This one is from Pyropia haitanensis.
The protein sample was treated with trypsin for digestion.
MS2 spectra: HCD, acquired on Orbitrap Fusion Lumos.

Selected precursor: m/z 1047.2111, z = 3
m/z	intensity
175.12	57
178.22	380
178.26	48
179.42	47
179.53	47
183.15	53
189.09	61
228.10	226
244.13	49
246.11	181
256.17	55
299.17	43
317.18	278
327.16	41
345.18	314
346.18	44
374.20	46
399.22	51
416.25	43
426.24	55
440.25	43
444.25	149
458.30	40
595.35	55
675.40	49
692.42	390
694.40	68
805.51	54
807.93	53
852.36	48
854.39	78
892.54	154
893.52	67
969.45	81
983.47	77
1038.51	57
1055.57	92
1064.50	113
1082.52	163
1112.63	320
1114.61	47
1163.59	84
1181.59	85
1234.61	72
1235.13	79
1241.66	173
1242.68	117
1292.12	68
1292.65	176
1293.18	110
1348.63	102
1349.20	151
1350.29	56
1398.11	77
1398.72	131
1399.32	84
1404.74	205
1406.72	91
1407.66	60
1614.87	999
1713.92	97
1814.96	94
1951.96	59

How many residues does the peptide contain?
A total of 30 residues.

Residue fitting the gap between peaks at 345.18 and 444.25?
Subtraction gives 99.07, which matches the residue mass of valine (V) (99.07).

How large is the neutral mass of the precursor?
It is 3138.611 Da, since (m/z − 1.00728) × 3 gives that value.

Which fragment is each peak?
y14+ (1614.87) | y6+ (692.42) | y10+ (1112.63) | b4+ (345.18) | a4+ (317.18) | b3-H2O+ (228.10) | y12+ (1404.74) | b3+ (246.11) | y11+ (1241.66) | y8+ (892.54) | b5+ (444.25) | y15+ (1713.92) | y16+ (1814.96) | y24++ (1292.12) | b2+ (189.09) | y1+ (175.12) | internal-GVV (256.17) | b5-H2O+ (426.24) | y7+ (805.51) | y14++ (807.93) | internal-SGV (244.13) | y6-NH3+ (675.40) | internal-PIY (374.20) | a5+ (416.25) | b4-H2O+ (327.16) | y4+ (458.30)

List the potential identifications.
1. TSGVVIDSGDGVTHTVPIYEGYSLPHAVLR (prob. 99%)

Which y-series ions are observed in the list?
y1, y4, y6, y7, y8, y10, y11, y12, y14, y15, y16 and y24.